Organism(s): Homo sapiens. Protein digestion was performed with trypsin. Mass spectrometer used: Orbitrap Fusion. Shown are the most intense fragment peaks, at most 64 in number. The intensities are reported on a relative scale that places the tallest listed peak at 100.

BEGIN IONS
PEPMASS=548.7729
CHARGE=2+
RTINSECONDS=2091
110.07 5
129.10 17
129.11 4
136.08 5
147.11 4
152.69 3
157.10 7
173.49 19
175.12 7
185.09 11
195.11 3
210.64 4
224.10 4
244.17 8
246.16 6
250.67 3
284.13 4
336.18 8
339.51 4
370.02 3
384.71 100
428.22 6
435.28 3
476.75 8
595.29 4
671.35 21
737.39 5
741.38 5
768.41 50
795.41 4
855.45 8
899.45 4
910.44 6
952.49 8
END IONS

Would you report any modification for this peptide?
No, nothing to report.

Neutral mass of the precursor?
Result 1095.531 Da; calc: (m/z − 1.00728) × 2.

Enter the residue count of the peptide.
It has 11 residues.

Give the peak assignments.
SP-CO internal 157.10, y1 175.12, SP internal 185.09, PP internal 195.11, b3-H2O 224.10, y2 246.16, y6^2+ 336.18, y7^2+ 384.71, y8^2+ 428.22, y9^2+ 476.75, y6 671.35, y7 768.41, y8 855.45, y9 952.49

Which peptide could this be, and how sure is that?
1) GSPSPPQAEAR - 0.99

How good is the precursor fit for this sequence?
Compared with the calculated m/z (548.7727), the error amounts to +0.3 ppm.

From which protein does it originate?
SH3KBP1-binding protein 1 (SHKBP1, Q8TBC3), residues 646 to 656.

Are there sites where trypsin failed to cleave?
No missed sites.